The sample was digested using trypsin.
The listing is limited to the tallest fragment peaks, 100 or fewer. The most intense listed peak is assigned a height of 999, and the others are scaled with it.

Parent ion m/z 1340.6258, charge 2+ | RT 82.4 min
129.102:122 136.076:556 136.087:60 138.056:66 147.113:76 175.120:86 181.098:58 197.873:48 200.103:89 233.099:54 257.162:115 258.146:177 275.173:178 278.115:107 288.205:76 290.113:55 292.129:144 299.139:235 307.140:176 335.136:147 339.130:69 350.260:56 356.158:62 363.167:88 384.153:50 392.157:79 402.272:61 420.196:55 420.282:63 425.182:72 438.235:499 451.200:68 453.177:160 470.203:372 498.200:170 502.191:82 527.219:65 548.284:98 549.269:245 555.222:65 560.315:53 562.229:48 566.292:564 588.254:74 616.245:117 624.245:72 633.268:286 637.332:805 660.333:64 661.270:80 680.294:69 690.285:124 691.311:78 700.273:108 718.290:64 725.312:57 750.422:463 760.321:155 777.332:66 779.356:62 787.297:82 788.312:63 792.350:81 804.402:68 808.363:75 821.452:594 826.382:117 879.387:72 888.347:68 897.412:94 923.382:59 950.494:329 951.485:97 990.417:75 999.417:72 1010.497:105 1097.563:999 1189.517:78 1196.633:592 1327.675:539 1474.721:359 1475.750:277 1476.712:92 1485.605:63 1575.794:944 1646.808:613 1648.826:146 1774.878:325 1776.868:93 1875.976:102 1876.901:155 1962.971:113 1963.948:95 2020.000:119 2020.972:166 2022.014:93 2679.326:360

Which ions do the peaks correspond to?
147.113,y1
275.173,y2
438.235,y3
566.292,y4
637.332,y5
750.422,y6
821.452,y7
950.494,y8
1097.563,y9
1196.633,y10
1327.675,y11
1474.721,y12
1575.794,y13
1646.808,y14
1774.878,y15
1962.971,y17
2020.000,y18
1010.497,y18^2
384.153,b3
498.200,b5
661.270,b6
718.290,b7
129.102,y1-H2O
257.162,y2-H2O
258.146,y2-NH3
548.284,y4-H2O
549.269,y4-NH3
700.273,b7-H2O
787.297,b8-H2O
888.347,b9-H2O
299.139,a2
356.158,a3
470.203,a5
633.268,a6
690.285,a7
200.103,internal QA
278.115,internal YGG
292.129,internal QY
335.136,internal YGGG
363.167,internal AQY
451.200,internal ATFM
136.076,imm(Y)

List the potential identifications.
YYGGGYGSTQATFMVFQ[+0.9840]ALAQYQK 99%

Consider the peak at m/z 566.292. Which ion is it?
The peak at m/z 566.292 comes from y4, that is, the last 4 residues (QYQK), charge 1+.

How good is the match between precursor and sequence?
Theory gives m/z 1340.6230; the error is then +2.1 ppm.